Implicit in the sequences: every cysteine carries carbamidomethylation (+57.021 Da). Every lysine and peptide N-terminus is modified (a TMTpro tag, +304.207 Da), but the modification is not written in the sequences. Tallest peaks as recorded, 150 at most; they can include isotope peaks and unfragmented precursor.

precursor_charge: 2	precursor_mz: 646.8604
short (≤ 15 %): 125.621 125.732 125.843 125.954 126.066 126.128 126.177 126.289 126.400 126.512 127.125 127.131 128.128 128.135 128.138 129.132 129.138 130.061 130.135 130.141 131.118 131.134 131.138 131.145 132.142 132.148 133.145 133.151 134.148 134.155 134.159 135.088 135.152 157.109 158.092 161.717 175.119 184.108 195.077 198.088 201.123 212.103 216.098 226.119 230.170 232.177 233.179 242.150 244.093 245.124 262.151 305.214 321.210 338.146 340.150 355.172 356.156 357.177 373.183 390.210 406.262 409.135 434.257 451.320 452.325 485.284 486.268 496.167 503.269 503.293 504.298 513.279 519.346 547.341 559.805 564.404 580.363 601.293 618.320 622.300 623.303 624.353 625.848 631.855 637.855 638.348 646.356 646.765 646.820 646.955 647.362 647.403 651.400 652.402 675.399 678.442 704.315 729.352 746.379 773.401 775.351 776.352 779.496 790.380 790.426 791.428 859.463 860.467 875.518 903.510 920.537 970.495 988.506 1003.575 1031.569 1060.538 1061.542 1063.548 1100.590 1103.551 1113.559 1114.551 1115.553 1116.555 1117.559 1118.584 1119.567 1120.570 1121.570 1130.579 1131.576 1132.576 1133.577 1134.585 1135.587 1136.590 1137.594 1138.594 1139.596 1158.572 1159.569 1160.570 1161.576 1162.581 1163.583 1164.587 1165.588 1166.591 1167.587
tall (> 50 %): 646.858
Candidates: {"EIQDLQSR": "50%", "ELQDIQSR": "50%"}
Mass alone cannot separate the I and L versions.
Fragment annotation (top candidate):
175.119 → y1
262.151 → y2
390.210 → y3
503.293 → y4
618.320 → y5
746.379 → y6
859.463 → y7
434.257 → b1
547.341 → b2
675.399 → b3
790.426 → b4
903.510 → b5
1031.569 → b6
157.109 → y1-18
158.092 → y1-17
245.124 → y2-17
373.183 → y3-17
485.284 → y4-18
486.268 → y4-17
601.293 → y5-17
729.352 → y6-17
773.401 → b4-17
1100.590 → b7-18
406.262 → a1
519.346 → a2
875.518 → a5
1003.575 → a6
637.855 → p-18(2+)
638.348 → p-17(2+)
646.858 → p(2+)
357.177 → internal-IQD
305.214 → intact tag
126.128 → reporter
127.125 → reporter
127.131 → reporter
128.128 → reporter
128.135 → reporter
128.138 → reporter
129.132 → reporter
129.138 → reporter
130.135 → reporter
130.141 → reporter
131.134 → reporter
131.138 → reporter
131.145 → reporter
132.142 → reporter
132.148 → reporter
133.145 → reporter
133.151 → reporter
134.148 → reporter
134.155 → reporter
134.159 → reporter
135.152 → reporter
504.298 → y4 iso1
647.362 → p(2+) iso1
791.428 → b4 iso1
860.467 → y7 iso1

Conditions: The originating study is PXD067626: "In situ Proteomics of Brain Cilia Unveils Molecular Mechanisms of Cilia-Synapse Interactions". This one is from Mus musculus. Sample details: extract: streptavidin-enriched biotinylated proteins; fraction: fraction 2. Proteins were subjected to digestion with trypsin. Which fragmentation method? HCD.